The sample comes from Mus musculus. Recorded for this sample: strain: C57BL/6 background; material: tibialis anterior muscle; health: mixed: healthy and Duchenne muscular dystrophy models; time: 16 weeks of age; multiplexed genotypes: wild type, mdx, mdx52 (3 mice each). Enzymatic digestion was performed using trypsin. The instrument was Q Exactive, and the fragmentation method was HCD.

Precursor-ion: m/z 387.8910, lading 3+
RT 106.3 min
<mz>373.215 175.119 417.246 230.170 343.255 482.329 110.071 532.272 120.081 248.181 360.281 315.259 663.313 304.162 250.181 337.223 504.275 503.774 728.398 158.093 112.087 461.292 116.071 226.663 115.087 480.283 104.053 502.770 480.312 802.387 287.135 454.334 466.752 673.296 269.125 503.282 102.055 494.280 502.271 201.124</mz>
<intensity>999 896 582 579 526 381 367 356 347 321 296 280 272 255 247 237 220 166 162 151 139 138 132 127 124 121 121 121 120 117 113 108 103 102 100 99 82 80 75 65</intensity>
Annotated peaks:
175.119  y1
304.162  y2
417.246  y3
532.272  y4
663.313  y5
343.255  b1
250.181  b2^2+
373.215  b4^2+
494.280  b6^2+
158.093  y1-NH3
287.135  y2-NH3
802.387  y6-NH3
482.329  b2-NH3
728.398  b4-NH3
315.259  a1
102.055  immonium E
104.053  immonium M
112.087  immonium R-NH3
230.170  tag ion
Likeliest peptide: [TMT6plex]-LRMDLER, probability 50%; else [TMT6plex]-IRMDLER, probability 50%